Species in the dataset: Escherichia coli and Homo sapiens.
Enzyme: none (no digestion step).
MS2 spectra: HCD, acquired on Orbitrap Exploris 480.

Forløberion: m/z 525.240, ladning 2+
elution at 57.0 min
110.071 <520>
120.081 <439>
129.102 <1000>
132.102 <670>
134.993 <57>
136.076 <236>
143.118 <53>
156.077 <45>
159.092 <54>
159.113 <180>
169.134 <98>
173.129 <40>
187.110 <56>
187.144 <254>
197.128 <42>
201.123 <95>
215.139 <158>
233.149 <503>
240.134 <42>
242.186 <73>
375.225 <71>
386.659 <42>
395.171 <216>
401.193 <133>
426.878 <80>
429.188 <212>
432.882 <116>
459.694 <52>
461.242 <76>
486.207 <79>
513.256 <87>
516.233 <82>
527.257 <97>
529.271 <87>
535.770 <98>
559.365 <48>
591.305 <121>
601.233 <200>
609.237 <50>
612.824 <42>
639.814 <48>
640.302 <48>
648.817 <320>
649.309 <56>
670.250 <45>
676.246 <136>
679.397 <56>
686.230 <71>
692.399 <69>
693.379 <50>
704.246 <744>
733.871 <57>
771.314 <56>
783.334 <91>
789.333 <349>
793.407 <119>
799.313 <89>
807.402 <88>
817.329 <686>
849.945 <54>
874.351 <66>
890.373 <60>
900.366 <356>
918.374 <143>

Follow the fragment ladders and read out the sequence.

The precursor ion at m/z 525.240 carries charge 2+, so its neutral mass is 1048.465 Da.

b ladder from the N-terminus, baseline proton = 1.007:
b? 429.188: +428.181 = residues left unassigned
b? 486.207: +57.019 = G
b? 601.233: +115.026 = D
b? 704.246: +103.013 = C
b? 817.329: +113.083 = L/I
b? 918.374: +101.045 = T
How far from the last b ion to MH+ minus water? 113.09 = L/I

Sequence with mass gaps: [gap 428.181]GDCLTL. Leu and Ile weigh the same, so both are written L.

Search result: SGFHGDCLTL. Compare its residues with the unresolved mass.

Gap 428.181 -> SGFH (428.181)
Peptide mass: 1048.465 Da (calculated).

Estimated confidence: confident
Ions assigned: 110.071 immonium H | 120.081 immonium F | 132.102 y1 | 215.139 y2-H2O | 233.149 y2 | 401.193 a4 | 429.188 b4 | 459.694 b9++ | 486.207 b5 | 516.233 parent-H2O++ | 601.233 b6 | 676.246 a7 | 686.230 b7-H2O | 704.246 b7 | 789.333 a8 | 799.313 b8-H2O | 817.329 b8 | 900.366 b9-H2O | 918.374 b9